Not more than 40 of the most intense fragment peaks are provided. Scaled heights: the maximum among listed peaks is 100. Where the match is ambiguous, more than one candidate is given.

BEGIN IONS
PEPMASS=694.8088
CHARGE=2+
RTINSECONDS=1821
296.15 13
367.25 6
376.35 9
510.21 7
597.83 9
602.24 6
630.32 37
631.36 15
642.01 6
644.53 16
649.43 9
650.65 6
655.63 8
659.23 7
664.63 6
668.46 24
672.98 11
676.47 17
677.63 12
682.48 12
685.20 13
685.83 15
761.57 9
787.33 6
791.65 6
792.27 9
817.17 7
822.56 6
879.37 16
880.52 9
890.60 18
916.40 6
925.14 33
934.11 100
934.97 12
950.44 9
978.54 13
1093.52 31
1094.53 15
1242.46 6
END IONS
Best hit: TH(+57.02)DVGGYYYEK [leaning, 70%] / other [doubtful, 30%]
Observed mass: 1387.603 Da
Labelled peaks: 602.24: y4+, 822.56: y6+ +GY, 879.37: y7+ +G, 978.54: y8+ +V, 1093.52: y9+ +D, 644.53: y10++ +H(+57.02), 296.15: b2+ +TH(+57.02), 510.21: b4+ +DV, 787.33: b7+ +GGY, 950.44: b8+ +Y, 1242.46: b10+ +YE, 685.83: p-H2O++, 880.52: y7+ M+1, 1094.53: y9+ M+1

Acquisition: Sample from Mus musculus. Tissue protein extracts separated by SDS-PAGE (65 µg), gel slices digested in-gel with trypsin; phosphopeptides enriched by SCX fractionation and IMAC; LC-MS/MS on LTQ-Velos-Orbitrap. The sample: run type: fraction series; material: brain; extract: whole proteome, in-gel tryptic digest; fraction: 1. The proteins underwent trypsin digestion. Method used for fragmentation: CID. Fragments were measured at unit resolution, so match them within 0.5 m/z.